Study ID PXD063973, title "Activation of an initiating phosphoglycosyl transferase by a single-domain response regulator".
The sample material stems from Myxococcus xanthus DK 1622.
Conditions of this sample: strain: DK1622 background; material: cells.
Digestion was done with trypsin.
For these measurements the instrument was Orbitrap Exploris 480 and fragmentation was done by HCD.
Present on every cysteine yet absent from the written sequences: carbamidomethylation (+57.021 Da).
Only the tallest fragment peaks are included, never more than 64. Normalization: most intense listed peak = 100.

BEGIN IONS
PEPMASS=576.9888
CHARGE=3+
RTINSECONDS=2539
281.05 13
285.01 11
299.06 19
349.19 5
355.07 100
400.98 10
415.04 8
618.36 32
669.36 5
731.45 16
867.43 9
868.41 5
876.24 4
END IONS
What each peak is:
mz,ion
349.19,y3
618.36,y6
731.45,y7
669.36,b6
867.43,b8-18
868.41,b8-17
Match: QDQLALESLLGLVSSR
Probability: 90%
Molecular formula: C74H129N21O26
Precursor error: +1.6 ppm
Intensity explained: 31%
Cleavages seen: 4 of 15
From protein: DNA-binding regulatory protein (MXAN_1709, Q1DBL3)
Residues: 272-287
Precursor neutral mass: 1727.945 Da
Residues the ladder does not order: Q1-L6, E7-L9, G11-V13, S14-R16